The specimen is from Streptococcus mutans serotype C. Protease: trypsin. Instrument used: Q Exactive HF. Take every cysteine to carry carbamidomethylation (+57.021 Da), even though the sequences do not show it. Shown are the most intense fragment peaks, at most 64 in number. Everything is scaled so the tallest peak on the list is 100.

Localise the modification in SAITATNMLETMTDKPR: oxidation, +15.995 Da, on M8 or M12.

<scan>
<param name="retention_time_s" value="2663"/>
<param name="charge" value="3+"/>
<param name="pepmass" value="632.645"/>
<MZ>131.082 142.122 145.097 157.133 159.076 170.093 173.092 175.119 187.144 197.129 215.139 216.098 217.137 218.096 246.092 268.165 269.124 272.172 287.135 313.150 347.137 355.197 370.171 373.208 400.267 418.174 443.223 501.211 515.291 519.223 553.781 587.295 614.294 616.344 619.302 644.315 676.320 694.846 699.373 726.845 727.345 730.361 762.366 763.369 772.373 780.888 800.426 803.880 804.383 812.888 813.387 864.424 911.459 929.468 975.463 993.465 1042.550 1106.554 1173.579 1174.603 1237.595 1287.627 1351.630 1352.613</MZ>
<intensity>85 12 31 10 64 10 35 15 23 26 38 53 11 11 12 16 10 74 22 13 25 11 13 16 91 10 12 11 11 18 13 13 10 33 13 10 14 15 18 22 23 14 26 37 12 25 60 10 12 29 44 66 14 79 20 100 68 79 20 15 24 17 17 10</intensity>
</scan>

M12, not M8, is consistent with y7 at 864.424, y8 at 993.465 and y9 at 1106.554. M12 is the site: SAITATNMLETM(+15.99)TDKPR.

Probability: 99%
Assignments: a2 at 131.082, internal-TA-CO at 145.097, b2 at 159.076, internal-TA at 173.092, y1 at 175.119, internal-IT-CO at 187.144, internal-IT-H2O at 197.129, internal-IT at 215.139, internal-TN at 216.098, internal-NM-CO at 218.096, internal-NM at 246.092, internal-ATN-H2O at 269.124, y2 at 272.172, internal-ATN at 287.135, internal-TNM at 347.137, b4-H2O at 355.197, b4 at 373.208, y3 at 400.267, internal-ATNM at 418.174, y4 at 515.291, y9 2+ at 553.781, y5 at 616.344, y10 2+ at 619.302, y11 2+ at 676.320, y12-CH4SO 2+ at 694.846, y12 2+ at 726.845, y12 2+ isotope at 727.345, y13-CH4SO 2+ at 730.361, y13 2+ at 762.366, y6 at 763.369, b8-H2O at 772.373, y7-CH4SO at 800.426, b15-H2O 2+ at 803.880, b15-H2O 2+ isotope at 804.383, b15 2+ at 812.888, b15 2+ isotope at 813.387, y7 at 864.424, y8-CH4SO at 929.468, y8-H2O at 975.463, y8 at 993.465, y9-CH4SO at 1042.550, y9 at 1106.554, y10 at 1237.595, y11-CH4SO at 1287.627, y11 at 1351.630